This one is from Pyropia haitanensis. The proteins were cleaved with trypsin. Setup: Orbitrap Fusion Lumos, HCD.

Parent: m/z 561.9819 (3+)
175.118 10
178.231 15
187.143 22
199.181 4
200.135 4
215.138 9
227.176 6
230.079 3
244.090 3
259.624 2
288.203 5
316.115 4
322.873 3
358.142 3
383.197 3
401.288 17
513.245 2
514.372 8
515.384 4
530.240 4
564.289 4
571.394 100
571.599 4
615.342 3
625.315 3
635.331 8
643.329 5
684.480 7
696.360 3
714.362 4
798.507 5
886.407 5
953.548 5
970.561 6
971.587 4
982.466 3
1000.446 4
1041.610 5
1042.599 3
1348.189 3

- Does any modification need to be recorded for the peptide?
  No, none.

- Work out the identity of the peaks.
  - y(1) +R, 175.118
- y(2) +L, 288.203
- y(3) +L, 401.288
- y(4) +I, 514.372
- y(5) +G, 571.394
- y(6) +I, 684.480
- y(7) +N, 798.507
- y(9) +GD, 970.561
- y(10) +A, 1041.610
- b(2) +TL, 215.138
- b(5) +EEG, 530.240
- b(6) +L, 643.329
- b(7) +A, 714.362
- b(9) +GD, 886.407
- b(10) +N, 1000.446
- y(9)-NH3, 953.548
- b(6)-H2O, 625.315
- b(7)-H2O, 696.360
- b(10)-H2O, 982.466
- a(2), 187.143
- internal-IL-CO, 199.181
- internal-IL, 227.176
- internal-AGD, 244.090
- internal-EEG, 316.115

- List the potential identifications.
  TLEEGLAGDNIGILLR
Confidence: confident, 99%

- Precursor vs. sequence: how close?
  theoretical_mz=561.9807; error=+2.1 ppm.

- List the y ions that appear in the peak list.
  y1, y2, y3, y4, y5, y6, y7, y9 and y10.

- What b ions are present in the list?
  b2, b5, b6, b7, b9 and b10.

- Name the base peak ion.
  For m/z 571.394, the assignment is y(5): the last 5 residues (GILLR), charge 1+.